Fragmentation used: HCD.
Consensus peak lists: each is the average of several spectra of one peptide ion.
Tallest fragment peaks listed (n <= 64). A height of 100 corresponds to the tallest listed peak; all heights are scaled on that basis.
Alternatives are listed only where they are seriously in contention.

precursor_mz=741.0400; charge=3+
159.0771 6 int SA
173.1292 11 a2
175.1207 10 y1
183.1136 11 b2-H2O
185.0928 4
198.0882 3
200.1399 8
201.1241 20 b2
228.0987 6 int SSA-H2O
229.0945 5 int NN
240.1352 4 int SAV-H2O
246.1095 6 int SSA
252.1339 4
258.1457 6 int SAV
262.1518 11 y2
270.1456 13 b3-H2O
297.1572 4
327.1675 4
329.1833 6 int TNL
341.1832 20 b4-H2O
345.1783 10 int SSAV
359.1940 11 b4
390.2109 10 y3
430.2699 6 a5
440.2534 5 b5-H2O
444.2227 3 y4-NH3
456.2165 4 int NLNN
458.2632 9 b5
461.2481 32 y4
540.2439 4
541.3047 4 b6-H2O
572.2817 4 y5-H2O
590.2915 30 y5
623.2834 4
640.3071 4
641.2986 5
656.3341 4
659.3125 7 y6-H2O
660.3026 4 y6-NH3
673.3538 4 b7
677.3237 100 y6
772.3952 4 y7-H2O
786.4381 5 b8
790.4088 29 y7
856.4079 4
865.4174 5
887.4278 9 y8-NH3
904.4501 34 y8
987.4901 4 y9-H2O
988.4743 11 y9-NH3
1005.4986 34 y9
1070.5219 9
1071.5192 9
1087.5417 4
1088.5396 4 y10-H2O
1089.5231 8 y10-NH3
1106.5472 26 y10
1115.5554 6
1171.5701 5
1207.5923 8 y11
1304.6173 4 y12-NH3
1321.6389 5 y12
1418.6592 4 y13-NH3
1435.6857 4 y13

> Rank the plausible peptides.
LSSAVTNLNNTTTNLSEAQSR (confidence 99%)

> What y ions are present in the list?
y1, y2, y3, y4, y5, y6, y7, y8, y9, y10, y11, y12 and y13.

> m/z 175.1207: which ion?
The peak at m/z 175.1207 belongs to y1, i.e. the last residue (R), charge 1+.